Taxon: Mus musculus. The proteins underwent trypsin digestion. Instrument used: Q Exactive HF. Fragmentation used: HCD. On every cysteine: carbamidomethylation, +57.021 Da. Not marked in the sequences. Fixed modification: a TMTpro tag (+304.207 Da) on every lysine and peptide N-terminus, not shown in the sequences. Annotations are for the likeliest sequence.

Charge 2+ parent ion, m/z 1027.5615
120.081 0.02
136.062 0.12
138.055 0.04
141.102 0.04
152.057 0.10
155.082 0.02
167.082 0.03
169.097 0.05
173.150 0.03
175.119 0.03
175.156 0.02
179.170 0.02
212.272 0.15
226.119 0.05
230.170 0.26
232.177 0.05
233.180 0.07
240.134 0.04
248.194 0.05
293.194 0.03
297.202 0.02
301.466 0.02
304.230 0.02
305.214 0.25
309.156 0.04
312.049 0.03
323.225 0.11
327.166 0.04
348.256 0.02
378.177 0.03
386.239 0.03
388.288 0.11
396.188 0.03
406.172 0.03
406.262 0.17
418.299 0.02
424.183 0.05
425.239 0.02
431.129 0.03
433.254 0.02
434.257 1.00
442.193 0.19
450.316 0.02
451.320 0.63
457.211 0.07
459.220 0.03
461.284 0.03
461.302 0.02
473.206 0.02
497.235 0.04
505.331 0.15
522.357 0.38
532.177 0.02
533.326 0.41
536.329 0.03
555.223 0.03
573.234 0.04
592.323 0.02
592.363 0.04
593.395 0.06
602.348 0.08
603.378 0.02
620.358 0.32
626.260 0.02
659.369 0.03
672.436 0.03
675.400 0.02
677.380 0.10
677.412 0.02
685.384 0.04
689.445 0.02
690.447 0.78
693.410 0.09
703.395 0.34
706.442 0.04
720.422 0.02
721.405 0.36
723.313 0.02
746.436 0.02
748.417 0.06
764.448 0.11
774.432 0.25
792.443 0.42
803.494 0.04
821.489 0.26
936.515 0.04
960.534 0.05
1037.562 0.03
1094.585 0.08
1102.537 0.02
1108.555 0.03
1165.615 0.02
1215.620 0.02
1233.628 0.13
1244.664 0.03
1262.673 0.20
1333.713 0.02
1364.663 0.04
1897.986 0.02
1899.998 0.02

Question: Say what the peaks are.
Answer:
internal AP-CO: 141.102
internal AP: 169.097
internal PAG: 226.119
internal APA: 240.134
intact tag: 305.214
internal PAGT: 327.166
a1: 406.262
b1: 434.257
internal PAGTD: 442.193
y1: 451.320
a2: 505.331
y2: 522.357
b2: 533.326
internal PAGTDM: 573.234
a3: 592.363
y3: 593.395
b3-H2O: 602.348
b3: 620.358
y4-H2O: 672.436
y4: 690.447
a4: 693.410
b4-H2O: 703.395
b4: 721.405
a5: 764.448
b5-H2O: 774.432
b5: 792.443
y5: 821.489
y6: 936.515
b7: 960.534
y7: 1037.562
y8: 1094.585
y9: 1165.615
b10-H2O: 1215.620
b10: 1233.628
y10-H2O: 1244.664
y10: 1262.673
y11: 1333.713
b11: 1364.663

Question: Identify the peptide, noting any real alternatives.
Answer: EVSTAPAGTDMPAAK [very strong]

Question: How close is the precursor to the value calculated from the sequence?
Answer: m/z (calc) = 1027.5578; error = +3.6 ppm.

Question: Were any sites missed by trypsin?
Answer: No.

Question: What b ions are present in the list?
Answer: b1, b2, b3, b4, b5, b7, b10 and b11.

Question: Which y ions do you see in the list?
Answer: y1, y2, y3, y4, y5, y6, y7, y8, y9, y10 and y11.